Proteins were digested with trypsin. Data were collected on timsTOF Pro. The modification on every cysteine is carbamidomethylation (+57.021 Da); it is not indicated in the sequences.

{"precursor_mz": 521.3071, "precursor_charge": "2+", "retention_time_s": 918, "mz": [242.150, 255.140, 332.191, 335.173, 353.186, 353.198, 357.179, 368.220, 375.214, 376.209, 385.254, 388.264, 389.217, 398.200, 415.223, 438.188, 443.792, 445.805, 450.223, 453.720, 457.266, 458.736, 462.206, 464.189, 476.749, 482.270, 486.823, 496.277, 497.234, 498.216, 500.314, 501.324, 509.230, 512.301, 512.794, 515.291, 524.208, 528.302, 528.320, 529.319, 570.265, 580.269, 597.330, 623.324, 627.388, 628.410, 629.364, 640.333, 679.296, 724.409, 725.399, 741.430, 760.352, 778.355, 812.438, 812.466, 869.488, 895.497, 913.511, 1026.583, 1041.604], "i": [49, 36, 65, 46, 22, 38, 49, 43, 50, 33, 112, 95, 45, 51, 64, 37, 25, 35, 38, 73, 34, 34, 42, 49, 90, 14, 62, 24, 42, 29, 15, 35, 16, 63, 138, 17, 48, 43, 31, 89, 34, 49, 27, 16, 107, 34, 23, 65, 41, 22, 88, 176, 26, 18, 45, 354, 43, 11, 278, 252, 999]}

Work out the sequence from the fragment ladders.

Precursor (2+) at m/z 521.3071: neutral mass 1040.600 Da.

y series | from C-terminus | start H2O + H+ (19.018):
y 385.254: +366.236 = a gap that this step does not resolve
y 627.388: +242.134 = possibly E + L/I, or K + N (order not shown)
y 741.430: +114.042 = N
y 812.466: +71.036 = A
y 913.511: +101.045 = T
How far from the last y ion to MH+? 128.10 = K

From a start of one proton (1.007), the b ions read from the N-terminal end:
b 415.223: +414.216 = a gap that this step does not resolve
b 528.320: +113.097 = L/I

Across the two ladders, b 528.320 to the complement of y 385.254: 129.04 = E

So far the sequence reads KTANLE[gap 366.236], with masses in place of the unread parts. L = Leu or Ile.

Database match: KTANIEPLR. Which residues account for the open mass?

366.236 Da is PLR, whose residues add up to 366.238.
Whole peptide: calculated 1040.598 Da, measured 1040.600.

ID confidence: confident, 99%
Explained peaks:
ion	m/z
internal NIE	357.179
y3	385.254
b4-NH3	398.200
b4	415.223
y8 2+	457.266
precursor-H2O 2+	512.301
precursor-NH3 2+	512.794
b5	528.320
y5	627.388
b6-NH3	640.333
y6-NH3	724.409
y6	741.430
y7	812.466
y8-H2O	895.497
y8	913.511
precursor	1041.604